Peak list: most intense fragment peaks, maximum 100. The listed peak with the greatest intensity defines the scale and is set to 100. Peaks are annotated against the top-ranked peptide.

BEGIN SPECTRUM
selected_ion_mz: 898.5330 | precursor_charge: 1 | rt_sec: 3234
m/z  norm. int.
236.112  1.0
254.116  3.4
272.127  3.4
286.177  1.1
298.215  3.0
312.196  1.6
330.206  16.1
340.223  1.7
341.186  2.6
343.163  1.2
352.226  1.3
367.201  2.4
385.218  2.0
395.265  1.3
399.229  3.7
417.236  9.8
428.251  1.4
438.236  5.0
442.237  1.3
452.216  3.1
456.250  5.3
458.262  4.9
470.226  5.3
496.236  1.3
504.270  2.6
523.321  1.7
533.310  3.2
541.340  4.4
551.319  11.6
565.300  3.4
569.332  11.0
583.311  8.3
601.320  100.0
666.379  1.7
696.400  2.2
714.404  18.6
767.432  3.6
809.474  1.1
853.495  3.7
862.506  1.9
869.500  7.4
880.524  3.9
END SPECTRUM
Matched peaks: 330.206 y3 +PTL; 417.236 y4 +S; 504.270 y5 +S; 601.320 y6 +P; 714.404 y7 +L; 298.215 b3 +ALL; 395.265 b4 +P; 569.332 b6 +SS; 666.379 b7 +P; 767.432 b8 +T; 312.196 y3-H2O; 399.229 y4-H2O; 583.311 y6-H2O; 696.400 y7-H2O; 809.474 y8-H2O; 551.319 b6-H2O; 541.340 a6; 880.524 prec-H2O; 254.116 int(PSS-H2O); 272.127 int(PSS); 470.226 int(PSSPT)
Putative peptide: ALLPSSPTL
P(correct): 99%
Mods: none
Monoisotopic mass: 897.5171 Da
Mass error: +9.6 ppm
Source protein: Transcription factor IIIB 90 kDa subunit (BRF1, Q92994)
Residues: 609-617
Stretches of unproven order: A1-L2

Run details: The sample was taken from Homo sapiens. Recorded for this sample: material: pancreatic islets; clinical group: non-diabetic donor; treatment: none (untreated); extract: HLA class I-bound peptides (W6/32 immunoprecipitation). Peptides analyzed as is, no protease digest. The spectra were recorded on timsTOF SCP.